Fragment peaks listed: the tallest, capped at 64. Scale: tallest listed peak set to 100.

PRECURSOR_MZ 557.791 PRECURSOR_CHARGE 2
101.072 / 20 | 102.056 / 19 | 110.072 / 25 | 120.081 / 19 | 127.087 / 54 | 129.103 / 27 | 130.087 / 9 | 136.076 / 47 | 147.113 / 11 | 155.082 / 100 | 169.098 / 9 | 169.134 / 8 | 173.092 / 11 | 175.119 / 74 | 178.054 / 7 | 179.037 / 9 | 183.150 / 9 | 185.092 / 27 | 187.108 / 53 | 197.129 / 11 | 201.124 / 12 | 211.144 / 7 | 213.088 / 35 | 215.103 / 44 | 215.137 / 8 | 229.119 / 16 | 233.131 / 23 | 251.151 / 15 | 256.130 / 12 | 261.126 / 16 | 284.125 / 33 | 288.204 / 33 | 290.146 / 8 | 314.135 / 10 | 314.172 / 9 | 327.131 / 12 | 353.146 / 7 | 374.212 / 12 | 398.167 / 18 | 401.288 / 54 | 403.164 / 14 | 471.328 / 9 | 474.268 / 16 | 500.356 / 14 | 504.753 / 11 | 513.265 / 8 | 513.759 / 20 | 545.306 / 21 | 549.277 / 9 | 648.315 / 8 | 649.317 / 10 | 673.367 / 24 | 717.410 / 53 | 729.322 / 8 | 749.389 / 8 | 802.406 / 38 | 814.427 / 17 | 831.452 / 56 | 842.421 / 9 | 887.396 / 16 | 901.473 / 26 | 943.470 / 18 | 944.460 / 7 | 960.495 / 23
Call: (+26.02)-AGENC(+57.02)GVLLR (confidence 90%)
Mods: an acetaldehyde adduct on the N-terminus and carbamidomethylation on C5
Bond coverage: 7 of 9
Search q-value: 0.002
Measured neutral mass: 1113.567 Da
Explained peaks: 102.056 immonium E, 127.087 a2, 155.082 b2, 175.119 y1, 256.130 a3, 284.125 b3, 288.204 y2, 398.167 b4, 401.288 y3, 500.356 y4, 549.277 prec-NH3^2+, 717.410 y6, 814.427 y7-NH3, 831.452 y7, 943.470 y8-NH3, 960.495 y8

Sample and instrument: The protease used was trypsin. The instrument was Q Exactive, and the fragmentation method was HCD.